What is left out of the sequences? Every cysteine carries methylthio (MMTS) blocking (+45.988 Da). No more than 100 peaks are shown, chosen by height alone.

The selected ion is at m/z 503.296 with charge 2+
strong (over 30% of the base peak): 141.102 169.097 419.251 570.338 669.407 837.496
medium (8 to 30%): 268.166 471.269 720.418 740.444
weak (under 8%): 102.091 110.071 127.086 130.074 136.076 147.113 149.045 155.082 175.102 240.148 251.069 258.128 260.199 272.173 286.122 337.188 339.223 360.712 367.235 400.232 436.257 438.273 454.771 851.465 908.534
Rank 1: PAPAVVAQPR, probability 99%
Formula: C45H76N14O12; Protein match: HintN domain-containing protein (HPBE_LOCUS675, A0A183F3D2); Measured neutral mass: 1004.577 Da; Order taken from the database: P9-R10
Peak annotations:
141.102 a2
169.097 b2
268.166 internal PAV
272.173 y2
337.188 b4
367.235 internal PAVV
400.232 y3
419.251 y8²⁺
436.257 b5
438.273 internal PAVVA
454.771 y9²⁺
471.269 y4
570.338 y5
669.407 y6
740.444 y7
837.496 y8
908.534 y9

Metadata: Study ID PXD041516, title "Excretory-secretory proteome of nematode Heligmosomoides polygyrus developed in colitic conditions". Source species: Heligmosomoides polygyrus bakeri. Digest: trypsin. Acquisition instrument: LTQ Orbitrap Elite.